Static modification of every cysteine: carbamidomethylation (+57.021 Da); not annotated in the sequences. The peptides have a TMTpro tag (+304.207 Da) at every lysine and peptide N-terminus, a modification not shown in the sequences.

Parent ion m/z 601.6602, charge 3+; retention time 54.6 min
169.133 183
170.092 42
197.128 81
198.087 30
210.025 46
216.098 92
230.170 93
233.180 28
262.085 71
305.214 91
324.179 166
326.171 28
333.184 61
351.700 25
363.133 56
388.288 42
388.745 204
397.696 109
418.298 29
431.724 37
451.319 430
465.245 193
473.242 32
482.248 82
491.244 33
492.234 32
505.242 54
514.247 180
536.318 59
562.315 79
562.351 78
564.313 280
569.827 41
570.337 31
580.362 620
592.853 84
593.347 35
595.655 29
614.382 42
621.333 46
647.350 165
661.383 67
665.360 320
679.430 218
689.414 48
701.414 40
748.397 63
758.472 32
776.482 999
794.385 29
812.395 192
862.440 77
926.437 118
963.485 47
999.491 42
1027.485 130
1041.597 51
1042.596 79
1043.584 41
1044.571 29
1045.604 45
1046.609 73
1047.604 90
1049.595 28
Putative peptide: CVTM(+15.99)NTPVEK (prob. 0.99)
Mods: oxidation on M4
Error: +1.3 ppm
Explained intensity: 71%
Cleavages seen: 9 of 9
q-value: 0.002
Protein: Leucine-rich PPR motif-containing protein, mitochondrial (LRPPRC, P42704)
Taxon: Homo sapiens
Neutral mass: 1801.959 Da
Peptide ends: one end was not made by the enzyme
Identified fragments: 451.319 -> y1, 580.362 -> y2, 679.430 -> y3, 776.482 -> y4, 388.745 -> y4^2+, 465.245 -> b1, 564.313 -> b2, 665.360 -> b3, 812.395 -> b4, 926.437 -> b5, 1027.485 -> b6, 562.351 -> y2-18, 758.472 -> y4-18, 647.350 -> b3-18, 748.397 -> b4-64, 794.385 -> b4-18, 862.440 -> b5-64, 963.485 -> b6-64, 536.318 -> a2, 999.491 -> a6, 595.655 -> parent-18^3+, 169.133 -> int. PV-28, 197.128 -> int. PV, 198.087 -> int. NT-18, 216.098 -> int. NT, 262.085 -> int. M(+15.99)N, 326.171 -> int. PVE, 363.133 -> int. TM(+15.99)N, 305.214 -> whole tag

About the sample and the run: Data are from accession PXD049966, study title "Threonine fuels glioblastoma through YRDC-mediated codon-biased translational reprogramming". Origin (species): Homo sapiens. Sample details: strain: GSC456; material: glioblastoma stem cells; health: glioblastoma; fraction: 04. Proteins were digested with trypsin. Spectra from Orbitrap Fusion Lumos, fragmentation method HCD.